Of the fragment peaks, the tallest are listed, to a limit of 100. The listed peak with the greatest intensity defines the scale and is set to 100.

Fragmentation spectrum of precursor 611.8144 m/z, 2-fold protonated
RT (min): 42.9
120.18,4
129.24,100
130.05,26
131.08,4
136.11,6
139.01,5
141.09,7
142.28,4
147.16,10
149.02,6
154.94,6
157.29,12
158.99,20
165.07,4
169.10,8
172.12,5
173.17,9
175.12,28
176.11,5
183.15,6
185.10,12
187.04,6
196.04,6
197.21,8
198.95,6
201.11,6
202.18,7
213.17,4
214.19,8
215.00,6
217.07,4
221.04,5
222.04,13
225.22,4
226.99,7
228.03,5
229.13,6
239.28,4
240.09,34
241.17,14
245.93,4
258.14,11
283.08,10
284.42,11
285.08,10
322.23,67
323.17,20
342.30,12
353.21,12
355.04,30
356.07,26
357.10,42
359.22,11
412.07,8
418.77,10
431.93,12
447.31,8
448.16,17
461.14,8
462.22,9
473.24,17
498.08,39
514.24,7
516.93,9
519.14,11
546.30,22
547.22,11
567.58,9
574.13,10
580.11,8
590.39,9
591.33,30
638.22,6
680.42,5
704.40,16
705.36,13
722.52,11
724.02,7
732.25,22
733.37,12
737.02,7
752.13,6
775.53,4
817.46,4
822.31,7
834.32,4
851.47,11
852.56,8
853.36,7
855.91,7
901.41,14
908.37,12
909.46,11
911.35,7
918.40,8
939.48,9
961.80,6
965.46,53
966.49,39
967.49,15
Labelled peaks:
175.12,y1
322.23,y2
591.33,y5
704.40,y6
851.47,y7
908.37,y8
965.46,y9
258.14,b2
519.14,b5
901.41,b9
240.09,b2-H2O
120.18,imm F
966.49,y9 M+1
Putative IDs:
  EKGGFLGPDFR: 0.99
Modified residues: none
Theoretical neutral mass: 1221.6142 Da
Mass error: +0.0 ppm
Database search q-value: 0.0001
Order not shown by the fragments: E1-K2, G7-D9

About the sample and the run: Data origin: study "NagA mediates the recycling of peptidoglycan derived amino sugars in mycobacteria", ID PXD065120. The sample was obtained from Mycolicibacterium smegmatis. Experimental condition: material: whole cells; medium: Middlebrook 7H9; time: mid-exponential phase (OD600 0.8); genotype: nagA deletion mutant. The proteins were cleaved with trypsin. Spectrometer: Orbitrap Fusion. The fragment scans are low resolution (about ±0.5 m/z).